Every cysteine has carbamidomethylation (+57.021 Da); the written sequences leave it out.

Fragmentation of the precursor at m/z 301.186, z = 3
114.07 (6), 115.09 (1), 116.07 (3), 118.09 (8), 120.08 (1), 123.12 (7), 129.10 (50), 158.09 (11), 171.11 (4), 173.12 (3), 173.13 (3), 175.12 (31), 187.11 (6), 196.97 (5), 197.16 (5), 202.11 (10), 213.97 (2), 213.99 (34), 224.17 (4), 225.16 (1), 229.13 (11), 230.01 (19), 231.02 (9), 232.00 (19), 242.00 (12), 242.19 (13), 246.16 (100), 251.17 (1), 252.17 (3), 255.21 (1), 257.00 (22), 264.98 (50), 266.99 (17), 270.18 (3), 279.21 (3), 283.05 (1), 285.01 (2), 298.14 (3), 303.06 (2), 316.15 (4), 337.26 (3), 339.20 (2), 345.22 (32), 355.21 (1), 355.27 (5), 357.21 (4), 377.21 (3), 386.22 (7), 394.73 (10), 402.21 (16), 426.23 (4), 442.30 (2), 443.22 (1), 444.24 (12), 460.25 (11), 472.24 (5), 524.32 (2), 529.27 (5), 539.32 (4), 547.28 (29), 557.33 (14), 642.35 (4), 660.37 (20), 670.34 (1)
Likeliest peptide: LKLSDVAR
Confidence: 99%
Modifications: none; Elemental formula: C39H72N12O12; Theoretical neutral mass: 900.5393 Da; Source protein: Mediator of RNA polymerase II transcription subunit 11 (MED11, Q9P086); Position in protein: 102-109; Observed mass: 900.536 Da; Residues whose order the peaks leave open: none
Peak labels: 158.09 y1-NH3, 171.11 internal-VA, 173.12 y3++, 175.12 y1, 224.17 b2-H2O, 225.16 b2-NH3, 229.13 y2-NH3, 242.19 b2, 246.16 y2, 298.14 internal-LSD-H2O, 316.15 internal-LSD, 337.26 b3-H2O, 345.22 y3, 355.27 b3, 386.22 y7-NH3++, 394.73 y7++, 442.30 b4, 443.22 y4-NH3, 444.24 internal-KLSD, 460.25 y4, 529.27 y5-H2O, 539.32 b5-H2O, 547.28 y5, 557.33 b5, 642.35 y6-H2O, 660.37 y6

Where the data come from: In terms of species, the sample is from Homo sapiens. Digested with trypsin. Frag. method: HCD.